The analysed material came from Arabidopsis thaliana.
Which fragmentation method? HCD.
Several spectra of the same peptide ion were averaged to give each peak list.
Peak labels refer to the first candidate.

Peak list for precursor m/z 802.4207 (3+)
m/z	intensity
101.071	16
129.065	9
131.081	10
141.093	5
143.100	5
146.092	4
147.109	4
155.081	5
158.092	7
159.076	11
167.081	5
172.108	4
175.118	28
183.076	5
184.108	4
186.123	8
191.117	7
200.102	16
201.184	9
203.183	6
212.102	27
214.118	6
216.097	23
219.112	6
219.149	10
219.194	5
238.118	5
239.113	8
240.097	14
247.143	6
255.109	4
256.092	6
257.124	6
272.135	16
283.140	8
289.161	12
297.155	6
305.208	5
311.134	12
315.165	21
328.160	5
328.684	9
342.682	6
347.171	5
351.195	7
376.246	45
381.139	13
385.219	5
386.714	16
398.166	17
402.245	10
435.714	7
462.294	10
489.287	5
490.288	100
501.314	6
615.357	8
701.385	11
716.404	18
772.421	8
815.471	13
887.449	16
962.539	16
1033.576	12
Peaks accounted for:
* 101.071 = imm(Q)
* 131.081 = internal AS-CO
* 158.092 = y1-NH3+
* 159.076 = internal AS
* 172.108 = internal AQ-CO
* 175.118 = y1+
* 184.108 = internal NP-CO
* 186.123 = internal NV-CO
* 191.117 = internal AF-CO
* 200.102 = internal AQ
* 212.102 = internal NP
* 214.118 = internal NV
* 216.097 = internal TN
* 219.112 = internal AF
* 219.149 = internal FV-CO
* 247.143 = internal FV
* 257.124 = internal QQ
* 272.135 = y2-NH3+
* 283.140 = internal PNA
* 289.161 = y2+
* 297.155 = internal VTN-H2O
* 305.208 = intact tag
* 315.165 = internal VTN
* 328.160 = internal AQQ
* 347.171 = internal QAF
* 376.246 = b1+
* 385.219 = y3-NH3+
* 398.166 = internal PNAD
* 402.245 = y3+
* 462.294 = a2+
* 490.288 = b2+
* 501.314 = y4+
* 615.357 = y5+
* 701.385 = b4+
* 716.404 = y6+
* 772.421 = b5+
* 815.471 = y7+
* 887.449 = b6+
* 962.539 = y8+
* 1033.576 = y9+
Interpretation: [iTRAQ8plex]-ANPNADASAQQAFVTNVINR
ID confidence: 0.99
PTMs: an iTRAQ 8-plex tag on the N-terminus | Intensity explained: 76% | Taxon: Arabidopsis thaliana | Order not fixed by the main ion series: P3-N4, A7-Q11